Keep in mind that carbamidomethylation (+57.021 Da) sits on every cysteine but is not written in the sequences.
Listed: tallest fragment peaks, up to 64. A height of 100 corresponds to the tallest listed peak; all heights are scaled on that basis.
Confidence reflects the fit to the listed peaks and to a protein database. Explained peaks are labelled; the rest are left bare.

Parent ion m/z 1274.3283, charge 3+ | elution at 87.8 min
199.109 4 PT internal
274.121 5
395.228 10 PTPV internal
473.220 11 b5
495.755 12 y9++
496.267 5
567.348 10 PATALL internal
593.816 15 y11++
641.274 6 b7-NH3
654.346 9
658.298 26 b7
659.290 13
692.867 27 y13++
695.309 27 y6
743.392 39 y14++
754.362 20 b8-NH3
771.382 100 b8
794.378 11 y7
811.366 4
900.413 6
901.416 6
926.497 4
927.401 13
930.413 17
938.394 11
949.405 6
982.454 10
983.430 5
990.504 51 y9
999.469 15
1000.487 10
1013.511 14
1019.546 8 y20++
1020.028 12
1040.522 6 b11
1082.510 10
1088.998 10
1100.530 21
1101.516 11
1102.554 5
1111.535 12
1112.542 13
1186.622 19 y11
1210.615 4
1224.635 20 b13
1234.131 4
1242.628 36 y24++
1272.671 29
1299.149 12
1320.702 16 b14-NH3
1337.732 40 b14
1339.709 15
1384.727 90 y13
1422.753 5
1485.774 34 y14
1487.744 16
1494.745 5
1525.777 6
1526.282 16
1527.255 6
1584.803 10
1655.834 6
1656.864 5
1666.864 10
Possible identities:
#1 AMQAAGQIPATALLPTM[+15.9949]TPDGLAVTPTPVPVVGSQM[+15.9949]TR (0.90)
Modifications: oxidation on M17 and oxidation on M36 | Chemical formula: C165H278N44O53S3 | Precursor mass error: +1.5 ppm | Intensity explained: 62% | Bonds covered: 13 of 37 | From protein: Splicing factor U2AF subunit (U2af2, F2Z3T9) | Protein positions: 109-146 | Precursor neutral mass: 3819.963 Da | Residues whose order the peaks leave open: A1-A5, G6-Q7, P9-T11, A12-L13, P15-T18, P19-V24, P26-T27, P28-V29, P30-V31, G33-R38

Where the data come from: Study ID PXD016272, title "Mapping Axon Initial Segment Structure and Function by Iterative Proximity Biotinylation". The specimen is from Rattus norvegicus. Recorded for this sample: strain: Sprague-Dawley; material: primary hippocampal neurons; extract: streptavidin pull-down of biotinylated proteins. The digestion used trypsin. Note that fragmentation was by HCD.